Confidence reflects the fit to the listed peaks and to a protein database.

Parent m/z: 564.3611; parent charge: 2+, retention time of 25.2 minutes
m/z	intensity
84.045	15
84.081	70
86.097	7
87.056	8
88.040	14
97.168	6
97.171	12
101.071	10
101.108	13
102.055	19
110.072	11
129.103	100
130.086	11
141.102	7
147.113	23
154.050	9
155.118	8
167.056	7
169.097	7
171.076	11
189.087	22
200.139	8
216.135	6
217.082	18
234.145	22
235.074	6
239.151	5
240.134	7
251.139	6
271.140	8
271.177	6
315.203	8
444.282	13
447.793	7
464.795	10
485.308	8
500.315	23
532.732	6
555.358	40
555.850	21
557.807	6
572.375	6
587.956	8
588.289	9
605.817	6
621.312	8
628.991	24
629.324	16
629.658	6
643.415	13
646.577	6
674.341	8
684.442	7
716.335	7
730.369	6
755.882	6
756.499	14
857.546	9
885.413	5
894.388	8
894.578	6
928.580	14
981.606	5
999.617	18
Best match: KAATLAKPISK
Confidence: 99%
Precursor mass error: +0.2 ppm; Explained intensity: 57%; Organism: Drosophila melanogaster; Observed mass: 1126.708 Da; Stretches of unproven order: P8-I9
Peak identities: 129.10 y1-H2O, 84.08 K-NH3 immonium, 555.36 parent-H2O^2, 147.11 y1, 500.32 y10^2, 234.15 y2, 555.85 parent-NH3^2, 999.62 y10, 928.58 y9, 756.50 y7, 444.28 y4, 101.11 a1, 643.42 y6, 130.09 y1-NH3, 464.80 y9^2, 857.55 y8, 200.14 b2, 485.31 b5, 86.10 L/I immonium, 447.79 b9^2, 684.44 b7, 271.18 b3, 894.58 b9, 572.38 y5, 216.14 y2-H2O, 981.61 b10

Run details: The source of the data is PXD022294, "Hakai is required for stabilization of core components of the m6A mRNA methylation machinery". Biological source: Drosophila melanogaster. Conditions of this sample: strain: S2R+; material: cells; genotype: control knockdown (lacZ dsRNA). The protease used was trypsin. Precursors were fragmented using HCD; instrument: Q Exactive Plus.